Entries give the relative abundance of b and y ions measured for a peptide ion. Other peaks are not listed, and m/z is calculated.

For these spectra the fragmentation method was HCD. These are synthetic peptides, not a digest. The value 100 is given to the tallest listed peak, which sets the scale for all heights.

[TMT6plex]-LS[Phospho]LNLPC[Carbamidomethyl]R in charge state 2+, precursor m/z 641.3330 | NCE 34
(175.119,82) [y1]; (335.150,7) [y2]; (343.254,90) [b1];
(432.202,100) [y3]; (510.253,13) [b2]; (545.286,36) [y4];
(623.337,8) [b3]; (659.329,23) [y5]; (737.380,29) [b4];
(772.413,58) [y6]; (850.464,35) [b5]

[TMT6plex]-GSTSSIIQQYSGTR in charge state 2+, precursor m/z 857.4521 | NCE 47
(175.119,77) [y1]; (276.167,8) [y2]; (287.192,44) [b1];
(333.188,17) [y3]; (374.224,34) [b2]; (475.271,28) [b3];
(562.303,47) [b4]; (583.283,8) [y5]; (620.320,2) [y11^2];
(649.335,100) [b5]; (711.342,4) [y6]; (762.419,40) [b6];
(839.401,3) [y7]; (875.504,10) [b7]; (952.485,3) [y8];
(1003.562,4) [b8]; (1152.601,1) [y10]; (1239.633,1) [y11]

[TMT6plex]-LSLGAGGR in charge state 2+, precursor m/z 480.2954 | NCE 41
(175.119,100) [y1]; (232.140,8) [y2]; (289.162,11) [y3];
(343.254,39) [b1]; (360.199,7) [y4]; (417.220,25) [y5];
(430.286,48) [b2]; (530.305,14) [y6]; (543.370,22) [b3];
(600.392,85) [b4]; (617.337,68) [y7]; (671.429,24) [b5];
(728.450,20) [b6]

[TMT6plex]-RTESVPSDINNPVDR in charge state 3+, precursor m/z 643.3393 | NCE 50
(175.119,100) [y1]; (193.639,5) [b1^2]; (243.637,1) [y4^2];
(244.163,5) [b2^2]; (290.146,14) [y2]; (308.684,44) [b3^2];
(352.200,26) [b4^2]; (386.271,13) [b1]; (389.214,9) [y3];
(401.735,6) [b5^2]; (450.261,5) [b6^2]; (486.267,32) [y4];
(487.319,2) [b2]; (493.777,5) [b7^2]; (551.291,26) [b8^2];
(616.362,20) [b3]; (664.854,1) [b10^2]; (703.394,22) [b4];
(714.353,9) [y6]; (802.462,9) [b5]; (827.437,10) [y7];
(942.464,2) [y8]; (986.547,1) [b7]; (1101.574,9) [b8];
(1126.549,1) [y10]

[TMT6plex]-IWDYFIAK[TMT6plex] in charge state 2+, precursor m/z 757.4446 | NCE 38
(343.254,100) [b1]; (376.276,64) [y1]; (447.313,74) [y2];
(529.334,19) [b2]; (560.397,37) [y3]; (644.361,93) [b3];
(707.465,27) [y4]; (807.424,29) [b4]; (870.529,40) [y5];
(954.492,30) [b5]; (985.556,16) [y6]; (1067.576,16) [b6];
(1138.613,7) [b7]; (1171.635,26) [y7]

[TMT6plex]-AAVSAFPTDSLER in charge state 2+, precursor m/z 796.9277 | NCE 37
(175.119,50) [y1]; (301.207,41) [b1]; (304.162,4) [y2];
(372.244,59) [b2]; (417.246,4) [y3]; (471.313,36) [b3];
(504.278,100) [y4]; (558.345,34) [b4]; (619.305,6) [y5];
(629.382,52) [b5]; (720.352,2) [y6]; (776.450,57) [b6];
(817.405,22) [y7]; (964.473,12) [y8]; (974.551,2) [b8];
(1035.510,10) [y9]; (1089.578,12) [b9]; (1122.543,26) [y10];
(1176.610,4) [b10]; (1221.611,13) [y11]; (1292.648,17) [y12];
(1418.736,5) [b12]

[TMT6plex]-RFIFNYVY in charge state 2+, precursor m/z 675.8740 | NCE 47
(182.081,25) [y1]; (281.150,6) [y2]; (386.271,56) [b1];
(397.250,42) [b4^2]; (454.271,93) [b5^2]; (533.340,31) [b2];
(535.803,2) [b6^2]; (585.337,3) [b7^2]; (646.424,34) [b3];
(793.492,40) [b4]; (907.535,100) [b5]; (1070.599,2) [b6]

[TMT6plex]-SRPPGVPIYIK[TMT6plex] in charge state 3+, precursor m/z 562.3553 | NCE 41
(237.155,4) [b2^2]; (285.682,2) [b3^2]; (317.202,5) [b1];
(362.719,28) [b5^2]; (376.276,82) [y1]; (412.253,15) [b6^2];
(431.784,5) [y5^2]; (460.779,40) [b7^2]; (473.303,18) [b2];
(489.360,58) [y2]; (517.321,32) [b8^2]; (598.853,31) [b9^2];
(606.881,5) [y9^2]; (652.423,100) [y3]; (655.395,7) [b10^2];
(724.430,15) [b5]; (823.499,25) [b6]; (862.560,45) [y5];
(961.628,2) [y6]; (1018.650,3) [y7]; (1033.636,13) [b8];
(1115.703,3) [y8]; (1196.699,13) [b9]; (1212.755,5) [y9];
(1309.783,3) [b10]

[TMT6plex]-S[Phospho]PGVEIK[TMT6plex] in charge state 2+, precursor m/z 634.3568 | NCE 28
(376.276,17) [y1]; (397.169,100) [b1]; (436.276,3) [y6^2];
(489.360,13) [y2]; (551.243,4) [b3]; (618.402,16) [y3];
(650.311,9) [b4]; (717.471,4) [y4]; (774.492,2) [y5];
(779.354,6) [b5]; (871.545,70) [y6]; (892.438,3) [b6]

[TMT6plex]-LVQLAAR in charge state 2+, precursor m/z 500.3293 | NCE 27
(175.119,100) [y1]; (246.156,6) [y2]; (317.193,5) [y3];
(343.254,39) [b1]; (430.277,6) [y4]; (442.323,18) [b2];
(558.336,13) [y5]; (570.381,29) [b3]; (657.404,25) [y6];
(683.465,23) [b4]; (754.502,33) [b5]; (825.540,31) [b6]

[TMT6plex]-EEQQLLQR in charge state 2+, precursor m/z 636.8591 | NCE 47
(175.119,77) [y1]; (303.178,17) [y2]; (359.213,38) [b1];
(416.262,15) [y3]; (488.255,60) [b2]; (529.346,8) [y4];
(616.314,86) [b3]; (657.404,6) [y5]; (744.373,100) [b4];
(785.463,15) [y6]; (857.457,22) [b5]; (914.505,14) [y7]

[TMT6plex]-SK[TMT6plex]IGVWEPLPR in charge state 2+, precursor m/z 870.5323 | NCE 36
(175.119,23) [y1]; (272.172,20) [y2]; (317.202,4) [b1];
(472.321,11) [b5^2]; (482.309,100) [y4]; (565.360,12) [b6^2];
(611.351,4) [y5]; (629.882,37) [b7^2]; (674.460,17) [b2];
(678.408,36) [b8^2]; (712.435,5) [y10^2]; (734.950,19) [b9^2];
(787.544,12) [b3]; (797.430,6) [y6]; (844.566,12) [b4];
(896.499,3) [y7]; (943.634,20) [b5]; (953.520,17) [y8];
(1066.604,11) [y9]; (1129.713,19) [b6]; (1258.756,50) [b7];
(1355.809,4) [b8]; (1423.862,5) [y10]; (1468.893,9) [b9];
(1565.946,9) [b10]

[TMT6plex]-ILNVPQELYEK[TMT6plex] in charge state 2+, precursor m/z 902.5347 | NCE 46
(343.254,99) [b1]; (376.276,30) [y1]; (456.338,69) [b2];
(505.318,17) [y2]; (570.381,100) [b3]; (668.382,14) [y3];
(669.450,13) [b4]; (781.466,7) [y4]; (894.561,1) [b6];
(910.508,4) [y5]; (1023.604,1) [b7]; (1038.567,1) [y6];
(1135.620,5) [y7]

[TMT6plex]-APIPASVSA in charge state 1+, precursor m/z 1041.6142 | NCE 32
(177.087,3) [y2]; (301.207,50) [b1]; (363.187,2) [y4];
(398.260,26) [b2]; (511.344,100) [b3]; (531.277,42) [y6];
(608.397,2) [b4]; (644.361,1) [y7]; (679.434,14) [b5];
(741.414,10) [y8]; (766.466,19) [b6]; (865.534,11) [b7];
(952.567,5) [b8]